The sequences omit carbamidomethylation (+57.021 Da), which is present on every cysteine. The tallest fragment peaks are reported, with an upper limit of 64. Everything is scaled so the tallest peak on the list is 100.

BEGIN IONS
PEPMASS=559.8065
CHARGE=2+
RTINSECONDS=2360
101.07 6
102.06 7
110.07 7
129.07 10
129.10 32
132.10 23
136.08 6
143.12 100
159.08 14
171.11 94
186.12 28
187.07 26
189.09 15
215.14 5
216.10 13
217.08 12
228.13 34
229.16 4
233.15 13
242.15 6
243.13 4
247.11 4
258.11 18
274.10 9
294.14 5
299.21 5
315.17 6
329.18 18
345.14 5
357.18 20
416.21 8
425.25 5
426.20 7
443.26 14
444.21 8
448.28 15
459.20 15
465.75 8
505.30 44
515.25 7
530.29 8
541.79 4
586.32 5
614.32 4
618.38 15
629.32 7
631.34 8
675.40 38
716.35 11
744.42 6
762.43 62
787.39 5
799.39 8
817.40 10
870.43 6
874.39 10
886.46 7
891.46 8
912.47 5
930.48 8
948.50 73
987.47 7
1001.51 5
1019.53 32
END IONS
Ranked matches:
1. VAGESGLGKSTL: near certain, 99%
Mods: none | Calculated monoisotopic mass: 1117.5979 Da | Explained intensity: 77% | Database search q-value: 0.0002
Peaks accounted for: a2 = 143.12 | b2 = 171.11 | y10 = 948.50 | y8 = 762.43 | y5 = 505.30 | y7 = 675.40 | b3 = 228.13 | y11 = 1019.53 | internal-GK = 186.12 | internal-GE = 187.07 | y1 = 132.10 | b4 = 357.18 | internal-AGE = 258.11 | a4 = 329.18 | y4 = 448.28 | internal-ST = 189.09 | y6 = 618.38 | internal-GE-CO = 159.08 | y2 = 233.15 | internal-ES = 217.08 | internal-AG = 129.07 | internal-GES = 274.10 | y10-H2O = 930.48 | b5 = 444.21 | a5 = 416.21 | y10-H2O++ = 465.75 | b10 = 886.46 | E immonium = 102.06 | b5-H2O = 426.20 | internal-SGLG = 315.17 | internal-AG-CO = 101.07 | internal-LGK = 299.21 | internal-AGES = 345.14 | y2-H2O = 215.14

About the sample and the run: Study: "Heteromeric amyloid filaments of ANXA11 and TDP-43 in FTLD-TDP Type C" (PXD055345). The sample analysed here came from Homo sapiens. Recorded for this sample: material: prefrontal cortex, sarkosyl-insoluble filament extract; clinical group: FTLD-TDP type C; extract: sarkosyl-insoluble, chymotrypsin digest; fraction: 1. The peptides come from proteins digested with chymotrypsin. Recorded with HCD fragmentation (instrument: Q Exactive Plus).